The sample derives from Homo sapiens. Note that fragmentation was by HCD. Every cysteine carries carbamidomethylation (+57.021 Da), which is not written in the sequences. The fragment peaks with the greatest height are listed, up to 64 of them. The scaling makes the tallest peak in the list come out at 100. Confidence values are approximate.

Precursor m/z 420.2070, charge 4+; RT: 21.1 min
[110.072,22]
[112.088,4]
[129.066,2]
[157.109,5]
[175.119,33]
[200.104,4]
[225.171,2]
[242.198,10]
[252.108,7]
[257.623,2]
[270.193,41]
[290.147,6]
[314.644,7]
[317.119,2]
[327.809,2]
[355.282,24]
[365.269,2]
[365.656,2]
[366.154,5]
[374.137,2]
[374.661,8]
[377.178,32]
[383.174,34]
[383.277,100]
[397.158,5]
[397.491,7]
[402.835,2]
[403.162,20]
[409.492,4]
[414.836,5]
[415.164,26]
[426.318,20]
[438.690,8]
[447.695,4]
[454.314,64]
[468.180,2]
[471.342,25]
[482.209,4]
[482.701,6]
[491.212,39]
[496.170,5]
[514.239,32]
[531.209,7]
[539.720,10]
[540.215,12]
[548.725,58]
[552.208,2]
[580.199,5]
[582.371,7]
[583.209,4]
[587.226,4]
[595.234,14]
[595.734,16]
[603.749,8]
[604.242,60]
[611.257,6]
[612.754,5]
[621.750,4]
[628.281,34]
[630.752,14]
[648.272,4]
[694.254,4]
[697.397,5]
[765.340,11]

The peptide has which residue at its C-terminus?
Arginine, symbol R.

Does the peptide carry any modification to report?
No.

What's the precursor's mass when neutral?
Using (m/z − 1.00728) × 4, the mass is 1676.799 Da.

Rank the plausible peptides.
1. RLLAQDSEHNHSDR [99%]

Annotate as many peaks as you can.
383.277 (b3); 454.314 (b4); 604.242 (y10-NH3^2); 548.725 (y9^2); 270.193 (b2); 491.212 (y8^2); 383.174 (y6^2); 628.281 (y5); 175.119 (y1); 514.239 (y4); 377.178 (y3); 355.282 (a3); 110.072 (immonium H); 426.318 (a4); 540.215 (y9-NH3^2); 765.340 (y6); 242.198 (a2); 539.720 (y9-H2O^2); 603.749 (y10-H2O^2); 438.690 (y7-H2O^2); 374.661 (y6-NH3^2); 582.371 (b5); 252.108 (int(HN)); 314.644 (y5^2); 611.257 (y5-NH3); 482.701 (y8-NH3^2); 290.147 (y2); 366.154 (y9^3); 157.109 (y1-H2O); 612.754 (y10^2); 697.397 (b6); 447.695 (y7^2); 648.272 (y11^2); 200.104 (int(AQ)); 482.209 (y8-H2O^2); 112.088 (immonium R-NH3); 257.623 (y4^2); 327.809 (y8^3); 365.269 (b3-H2O)

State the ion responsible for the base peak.
The signal at m/z 383.277 is annotated b3: the first 3 residues (RLL), charge 1+.